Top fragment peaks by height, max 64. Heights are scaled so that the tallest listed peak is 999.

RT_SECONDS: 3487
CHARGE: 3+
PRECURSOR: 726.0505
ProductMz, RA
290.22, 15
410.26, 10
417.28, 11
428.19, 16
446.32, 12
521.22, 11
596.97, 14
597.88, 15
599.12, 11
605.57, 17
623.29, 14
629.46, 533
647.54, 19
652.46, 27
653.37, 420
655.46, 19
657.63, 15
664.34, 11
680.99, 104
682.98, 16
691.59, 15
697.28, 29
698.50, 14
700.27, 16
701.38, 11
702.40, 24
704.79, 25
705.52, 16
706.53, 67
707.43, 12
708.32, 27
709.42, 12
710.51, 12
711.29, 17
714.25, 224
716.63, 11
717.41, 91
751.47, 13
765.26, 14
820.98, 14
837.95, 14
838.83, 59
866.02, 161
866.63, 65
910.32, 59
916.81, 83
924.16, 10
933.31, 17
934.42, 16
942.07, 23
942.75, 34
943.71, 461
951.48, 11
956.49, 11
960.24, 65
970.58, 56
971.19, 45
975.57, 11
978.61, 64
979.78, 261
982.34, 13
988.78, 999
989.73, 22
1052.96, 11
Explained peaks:
y5: 652.46
y12-H2O²⁺: 680.99
b15²⁺: 706.53
y16²⁺: 866.02
y7: 866.63
y17²⁺: 916.81
b19²⁺: 942.07
y18²⁺: 960.24
y19-H2O²⁺: 979.78
y19²⁺: 988.78
Matches:
  SLGSTPAALIAGRDTLDQDFK - very strong, 99%
Modifications: none; Formula: C94H154N26O33; Theoretical neutral mass: 2175.1172 Da; Intensity explained: 41%; Bonds covered: 8 of 20; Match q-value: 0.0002; Order taken from the database: S1-L2, P6-D14, D17-D19, F20-K21

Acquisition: Taxonomy: Acidithiobacillus caldus. Sample details: strain: DSM 8584; genome: GCF_000175575.2; setting: axenic continuous culture, 38 °C; medium: Mackintosh basal salt medium with 5 mM potassium tetrathionate, pH 2.0. Proteins were cut into peptides with trypsin. Fragmentation by CID; spectra measured on LTQ Orbitrap Elite. Expect fragment mass errors of up to 0.5 m/z.